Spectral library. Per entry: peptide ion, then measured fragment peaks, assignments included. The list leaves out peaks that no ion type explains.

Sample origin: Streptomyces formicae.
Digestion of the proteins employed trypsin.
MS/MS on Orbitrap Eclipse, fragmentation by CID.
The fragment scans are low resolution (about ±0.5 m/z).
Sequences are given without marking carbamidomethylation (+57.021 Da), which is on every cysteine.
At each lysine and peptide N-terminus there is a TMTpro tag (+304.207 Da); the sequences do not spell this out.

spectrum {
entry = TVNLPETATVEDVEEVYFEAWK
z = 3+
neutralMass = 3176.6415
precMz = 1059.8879
MZ	INTENSITY (%)	Ion
451.30	69.4	y_1
637.42	95.9	y_2
638.36	32.8	y_2+i
708.44	50.0	y_3
732.51	47.6	b_4
733.43	18.5	b_4+i
837.58	100.0	y_4 or b_13^2
901.94	13.2	b_14^2
941.57	11.9	b_6-17
958.47	11.7	b_6
966.95	33.3	b_15^2
984.55	39.6	y_5
1007.25	11.2	b_16-18^2
1016.04	84.4	b_16^2
1042.56	22.1	b_7-17
1097.56	33.2	b_17^2
1130.66	30.3	b_8
1147.62	51.1	y_6
1148.63	45.8	y_6+i
1171.13	14.9	b_18^2
1236.05	25.9	b_19^2
1271.04	23.9	b_20^2 or y_19-18^2
1330.78	49.2	b_10
1331.80	36.0	b_10+i
1364.10	16.8	b_21^2
1459.79	16.3	b_11
1460.78	17.7	b_11+i
1673.88	16.9	b_13
1674.87	11.4	b_13+i
}
Estimated confidence: almost certain

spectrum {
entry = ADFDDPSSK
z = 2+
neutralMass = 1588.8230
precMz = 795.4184
MZ	INTENSITY (%)	Ion
451.23	8.7	y_1
491.22	19.8	b_2
538.35	4.7	y_2
722.46	97.8	y_4
723.33	7.4	y_4+i
753.39	24.9	b_4
786.40	38.5	precursor-18^2
837.49	19.9	y_5
868.44	100.0	b_5
869.35	5.8	b_5+i
952.45	3.6	y_6
1099.59	19.5	y_7
1100.45	12.0	y_7+i
1214.54	6.9	y_8
}
Estimated confidence: almost certain

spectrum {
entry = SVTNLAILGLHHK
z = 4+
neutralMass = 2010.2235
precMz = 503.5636
MZ	INTENSITY (%)	Ion
445.75	49.8	b_6^2
448.26	53.0	y_5^2
451.33	14.2	y_1
491.31	12.6	b_2
561.48	100.0	y_7^2
588.34	8.9	y_2
592.39	6.0	b_3
596.87	69.6	y_8^2
706.43	33.5	b_4
819.39	3.1	b_5
890.51	5.3	b_6
}
Estimated confidence: almost certain

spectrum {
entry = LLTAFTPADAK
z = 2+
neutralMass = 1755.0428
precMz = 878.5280
MZ	INTENSITY (%)	Ion
390.31	6.0	a_1
418.33	26.9	b_1
451.38	13.9	y_1
522.37	43.9	y_2
531.38	20.6	b_2
632.48	16.7	b_3
637.32	5.9	y_3
685.43	6.4	b_4-18
703.49	26.9	b_4
704.40	4.4	b_4+i
708.35	3.9	y_4
805.50	100.0	y_5
806.52	8.7	y_5+i
822.58	9.9	a_5
850.54	31.5	b_5
851.39	4.1	b_5+i
869.53	14.6	precursor-18^2
906.55	28.4	y_6
907.50	7.5	y_6+i
923.60	3.8	a_6
933.57	6.1	b_6-18
951.62	65.6	b_6
952.57	6.8	b_6+i
1053.63	23.8	y_7
1107.56	3.8	y_8-17
1119.66	7.3	b_8
1124.62	20.9	y_8
1216.68	4.7	b_9-18
1225.66	31.3	y_9
1226.79	3.8	y_9+i
1234.73	50.9	b_9
1235.63	4.3	b_9+i
1305.74	13.0	b_10
1338.78	37.3	y_10
1339.75	6.0	y_10+i
}
Estimated confidence: almost certain

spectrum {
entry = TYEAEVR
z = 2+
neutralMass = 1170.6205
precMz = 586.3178
MZ	INTENSITY (%)	Ion
175.09	3.4	y_1
257.11	3.8	y_2-17
274.19	50.7	y_2
406.30	5.3	b_1
474.22	19.0	y_4
551.36	3.1	b_2-18
577.30	21.5	precursor-18^2
698.39	27.2	b_3
699.59	1.6	b_3+i
769.37	5.9	b_4
870.43	4.2	a_5
898.46	100.0	b_5
899.45	6.6	b_5+i
997.52	10.4	b_6
998.42	1.8	b_6+i
}
Estimated confidence: almost certain